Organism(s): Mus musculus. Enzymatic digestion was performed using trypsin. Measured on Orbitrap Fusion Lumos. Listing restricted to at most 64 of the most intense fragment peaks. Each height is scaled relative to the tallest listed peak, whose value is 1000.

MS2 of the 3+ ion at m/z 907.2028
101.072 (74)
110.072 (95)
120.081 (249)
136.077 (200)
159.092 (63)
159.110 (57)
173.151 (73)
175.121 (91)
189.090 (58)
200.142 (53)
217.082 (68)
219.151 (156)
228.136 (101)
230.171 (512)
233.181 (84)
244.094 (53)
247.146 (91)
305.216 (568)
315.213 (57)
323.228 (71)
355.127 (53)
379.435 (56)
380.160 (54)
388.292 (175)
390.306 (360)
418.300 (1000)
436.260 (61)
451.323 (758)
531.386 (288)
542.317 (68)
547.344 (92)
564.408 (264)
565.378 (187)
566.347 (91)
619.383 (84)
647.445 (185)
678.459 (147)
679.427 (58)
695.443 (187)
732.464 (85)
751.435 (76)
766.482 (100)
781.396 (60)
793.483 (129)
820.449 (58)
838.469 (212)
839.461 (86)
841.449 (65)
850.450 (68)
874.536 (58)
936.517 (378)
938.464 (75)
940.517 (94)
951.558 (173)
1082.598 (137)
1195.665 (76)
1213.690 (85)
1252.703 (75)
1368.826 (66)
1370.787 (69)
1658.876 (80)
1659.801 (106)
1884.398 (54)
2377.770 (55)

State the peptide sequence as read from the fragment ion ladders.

Precursor m/z = 907.2028, charge = 3+, neutral mass = 2718.587 Da.

y series from the C-terminal end, starting value H2O + H+ (19.018):
y1 451.323: +432.305 = K(+304.21)
y2 566.347: +115.024 = D
y3 679.427: +113.080 = L/I
y4 839.461: +160.034 = C(+57.02)
y5 936.517: +97.056 = P
y6 1368.826: +432.309 = K(+304.21)
Step from the final y ion to the whole peptide (MH+): 1350.77 = an unread stretch

From a start of one proton (1.007), the b ions read from the N-terminal end:
b1 418.300: +417.293 = L/I with the terminal +304.21
b2 565.378: +147.078 = F
b4 751.435: +186.057 = possibly A + D, or E + G
b5 838.469: +87.034 = S
b6 951.558: +113.089 = L/I
b7 1082.598: +131.040 = M
b8 1195.665: +113.067 = L/I
b9 1252.703: +57.038 = G

Joining the ladders at b 1252.703 and y 1368.826: 99.07 = V

Putting the steps together: [+304.2071]-LF[gap 186.057]SLMLGVK[+304.2071]PC[+57.0215]LDK[+304.2071]. This is not a full sequence. Mass does not tell L from I, so L stands for either.

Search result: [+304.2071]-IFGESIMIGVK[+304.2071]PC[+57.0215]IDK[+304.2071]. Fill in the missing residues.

The gap of 186.057 is GE, calculated 186.064.
Total: 2718.563 Da calculated, 2718.587 Da from the precursor.

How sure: 0.99
Assigned peaks: 120.081 -> imm. F, 189.090 -> internal ES-28, 217.082 -> internal ES, 305.216 -> whole tag, 390.306 -> a1, 418.300 -> b1, 451.323 -> y1, 565.378 -> b2, 566.347 -> y2, 679.427 -> y3, 751.435 -> b4, 820.449 -> b5-18, 838.469 -> b5, 839.461 -> y4, 936.517 -> y5, 951.558 -> b6, 1082.598 -> b7, 1195.665 -> b8, 1252.703 -> b9, 1368.826 -> y6